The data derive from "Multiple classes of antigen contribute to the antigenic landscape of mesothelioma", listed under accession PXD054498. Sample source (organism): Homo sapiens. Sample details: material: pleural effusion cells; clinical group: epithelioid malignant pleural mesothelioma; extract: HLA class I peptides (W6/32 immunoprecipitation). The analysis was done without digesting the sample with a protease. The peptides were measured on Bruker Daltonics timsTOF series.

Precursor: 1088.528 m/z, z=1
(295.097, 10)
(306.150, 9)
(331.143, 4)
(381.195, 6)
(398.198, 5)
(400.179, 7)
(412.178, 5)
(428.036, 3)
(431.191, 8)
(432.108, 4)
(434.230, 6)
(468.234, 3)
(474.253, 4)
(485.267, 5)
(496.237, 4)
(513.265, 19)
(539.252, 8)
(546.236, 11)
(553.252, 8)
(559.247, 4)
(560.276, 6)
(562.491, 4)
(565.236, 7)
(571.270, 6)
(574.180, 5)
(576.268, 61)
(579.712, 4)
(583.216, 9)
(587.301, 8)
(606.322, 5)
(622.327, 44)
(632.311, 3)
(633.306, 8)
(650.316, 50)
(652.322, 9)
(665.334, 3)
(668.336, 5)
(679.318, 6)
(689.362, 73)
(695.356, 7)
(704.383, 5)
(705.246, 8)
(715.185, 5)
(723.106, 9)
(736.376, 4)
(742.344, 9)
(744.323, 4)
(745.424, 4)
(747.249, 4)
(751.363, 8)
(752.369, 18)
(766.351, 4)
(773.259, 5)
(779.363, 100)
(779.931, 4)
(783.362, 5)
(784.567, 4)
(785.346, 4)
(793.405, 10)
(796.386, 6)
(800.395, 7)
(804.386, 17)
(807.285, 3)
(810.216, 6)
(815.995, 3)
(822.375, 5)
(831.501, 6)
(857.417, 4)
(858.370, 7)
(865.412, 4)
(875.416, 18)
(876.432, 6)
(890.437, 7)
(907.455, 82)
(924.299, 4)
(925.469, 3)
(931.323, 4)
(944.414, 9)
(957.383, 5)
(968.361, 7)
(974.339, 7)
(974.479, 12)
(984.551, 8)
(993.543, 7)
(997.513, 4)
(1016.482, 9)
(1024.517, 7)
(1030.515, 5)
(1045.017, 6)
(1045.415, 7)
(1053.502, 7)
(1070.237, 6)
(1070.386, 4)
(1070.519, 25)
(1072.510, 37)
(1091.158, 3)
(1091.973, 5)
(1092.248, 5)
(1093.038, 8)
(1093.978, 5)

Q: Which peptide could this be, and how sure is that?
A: NVADLHEKY, 0.99

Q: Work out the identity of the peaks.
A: 779.363 = b7+, 907.455 = b8+, 689.362 = y5+, 576.268 = y4+, 650.316 = b6+, 622.327 = a6+, 1070.519 = p-H2O+, 513.265 = b5+, 875.416 = y7+, 804.386 = y6+, 974.479 = y8+, 633.306 = b6-NH3+, 751.363 = a7+, 858.370 = y7-NH3+, 890.437 = b8-NH3+, 400.179 = b4+, 876.432 = y7+ isotope, 485.267 = a5+, 857.417 = y7-H2O+, 559.247 = y4-NH3+, 496.237 = b5-NH3+, 632.311 = b6-H2O+

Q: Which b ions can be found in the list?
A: b4, b5, b6, b7 and b8.

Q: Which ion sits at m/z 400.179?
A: m/z 400.179 is b4+: the first 4 residues (NVAD), charge 1+.

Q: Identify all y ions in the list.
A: y4, y5, y6, y7 and y8.